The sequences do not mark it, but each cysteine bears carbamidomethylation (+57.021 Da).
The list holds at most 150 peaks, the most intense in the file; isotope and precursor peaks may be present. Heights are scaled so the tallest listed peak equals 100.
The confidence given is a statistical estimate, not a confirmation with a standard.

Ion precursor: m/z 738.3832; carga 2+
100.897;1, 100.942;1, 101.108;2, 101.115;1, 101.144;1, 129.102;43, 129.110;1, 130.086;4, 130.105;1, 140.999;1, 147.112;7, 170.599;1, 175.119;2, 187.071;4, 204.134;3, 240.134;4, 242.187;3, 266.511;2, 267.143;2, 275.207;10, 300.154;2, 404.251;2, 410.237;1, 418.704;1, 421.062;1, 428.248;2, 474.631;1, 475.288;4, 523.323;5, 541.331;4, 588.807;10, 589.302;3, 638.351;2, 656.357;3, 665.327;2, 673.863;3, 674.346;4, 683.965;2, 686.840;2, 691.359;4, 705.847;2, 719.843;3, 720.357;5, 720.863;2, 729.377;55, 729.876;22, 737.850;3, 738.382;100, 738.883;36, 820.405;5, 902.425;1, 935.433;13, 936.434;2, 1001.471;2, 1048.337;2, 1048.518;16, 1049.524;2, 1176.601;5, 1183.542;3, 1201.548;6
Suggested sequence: EGLKLDESEAEKK
Probability: 99%
Calculated mass: 1474.7515 Da | Share of listed intensity explained: 89% | Cleavages seen: 11 of 12 | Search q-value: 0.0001 | Observed mass: 1474.752 Da | Residues the ladder does not order: S8-E9
Peaks accounted for:
738.382  precursor++
729.377  precursor-H2O++
129.102  y1-H2O+
738.883  precursor++ M+1
729.876  precursor-H2O++ M+1
1048.518  y9+
935.433  y8+
275.207  y2+
588.807  y10++
147.112  y1+
1201.548  b11+
1176.601  y10+
523.323  b5-H2O+
820.405  y7+
691.359  y6+
674.346  y6-NH3+
541.331  b5+
187.071  b2+
130.086  y1-NH3+
475.288  y4+
673.863  y12++
656.357  b6+
1183.542  b11-H2O+
242.187  int(LK)
936.434  y8+ M+1
428.248  b4+
1049.524  y9+ M+1
1001.471  b9+
638.351  b6-H2O+
665.327  b12++
404.251  y3+
300.154  b3+
101.108  K immonium
130.105  y1-H2O+ M+1
410.237  b4-H2O+

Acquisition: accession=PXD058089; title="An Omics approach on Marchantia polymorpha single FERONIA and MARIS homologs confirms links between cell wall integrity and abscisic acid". Sampled organism(s): Marchantia polymorpha. Sample details: run type: fraction series; material: thallus with rhizoids; pooled conditions: Tak-1, Tak-2, Mpfer-1, Mpmri-1; extract: strong cation exchange fractionation; fraction: SCX fraction 6. Peptides were produced with trypsin as the protease. Fragmentation: HCD; instrument: Q Exactive Plus.